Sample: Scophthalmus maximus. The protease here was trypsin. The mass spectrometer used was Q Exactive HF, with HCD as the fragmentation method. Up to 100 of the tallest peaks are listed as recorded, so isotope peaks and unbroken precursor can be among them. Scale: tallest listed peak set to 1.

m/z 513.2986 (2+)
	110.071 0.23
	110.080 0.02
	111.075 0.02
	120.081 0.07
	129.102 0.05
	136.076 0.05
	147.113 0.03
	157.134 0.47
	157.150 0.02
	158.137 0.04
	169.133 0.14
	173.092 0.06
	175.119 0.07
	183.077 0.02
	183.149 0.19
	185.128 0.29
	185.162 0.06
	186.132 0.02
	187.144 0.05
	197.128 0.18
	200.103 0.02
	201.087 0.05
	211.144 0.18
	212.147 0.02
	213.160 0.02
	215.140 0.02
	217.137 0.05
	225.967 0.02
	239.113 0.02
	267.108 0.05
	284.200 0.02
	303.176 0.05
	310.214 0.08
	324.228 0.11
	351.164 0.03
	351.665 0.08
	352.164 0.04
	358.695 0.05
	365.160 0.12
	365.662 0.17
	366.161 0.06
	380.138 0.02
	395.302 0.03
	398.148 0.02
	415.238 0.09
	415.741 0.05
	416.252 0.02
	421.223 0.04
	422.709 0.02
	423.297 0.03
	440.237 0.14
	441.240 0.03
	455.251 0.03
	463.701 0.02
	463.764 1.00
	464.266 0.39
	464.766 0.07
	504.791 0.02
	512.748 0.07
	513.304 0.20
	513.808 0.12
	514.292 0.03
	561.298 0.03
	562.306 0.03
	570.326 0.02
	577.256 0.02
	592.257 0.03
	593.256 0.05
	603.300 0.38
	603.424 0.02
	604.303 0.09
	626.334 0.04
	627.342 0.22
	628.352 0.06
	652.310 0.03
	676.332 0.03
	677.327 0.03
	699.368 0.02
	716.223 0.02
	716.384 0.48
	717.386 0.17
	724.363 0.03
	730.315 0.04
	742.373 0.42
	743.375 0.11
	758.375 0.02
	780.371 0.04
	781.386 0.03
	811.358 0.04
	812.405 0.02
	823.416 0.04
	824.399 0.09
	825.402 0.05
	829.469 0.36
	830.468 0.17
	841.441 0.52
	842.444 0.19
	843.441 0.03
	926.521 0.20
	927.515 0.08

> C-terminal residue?
Residue: arginine (R).

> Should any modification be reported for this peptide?
No, there is none to report.

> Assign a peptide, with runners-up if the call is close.
VPLLYHQR
Confidence in the match: 99%

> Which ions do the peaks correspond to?
| m/z | ion |
|---|---|
| 110.071 | H immonium |
| 111.075 | H immonium 13C |
| 136.076 | Y immonium |
| 169.133 | a2 |
| 175.119 | y1 |
| 183.149 | int. PL-CO |
| 197.128 | b2 |
| 211.144 | int. PL |
| 212.147 | int. PL 13C |
| 303.176 | y2 |
| 310.214 | b3 |
| 324.228 | int. PLL |
| 358.695 | y5++ |
| 395.302 | a4 |
| 415.238 | y6++ |
| 415.741 | y6++ 13C |
| 423.297 | b4 |
| 440.237 | y3 |
| 441.240 | y3 13C |
| 455.251 | y7-NH3++ |
| 463.764 | y7++ |
| 464.266 | y7++ 13C |
| 464.766 | y7++ 13C2 |
| 603.300 | y4 |
| 604.303 | y4 13C |
| 716.384 | y5 |
| 717.386 | y5 13C |
| 829.469 | y6 |
| 830.468 | y6 13C |
| 926.521 | y7 |

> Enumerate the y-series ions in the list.
y1, y2, y3, y4, y5, y6 and y7.

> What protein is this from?
C1 inhibitor isoform 2 (serping1, A0A2U9BPJ8), residues 420 to 427; number of other genes with the same peptide: 2.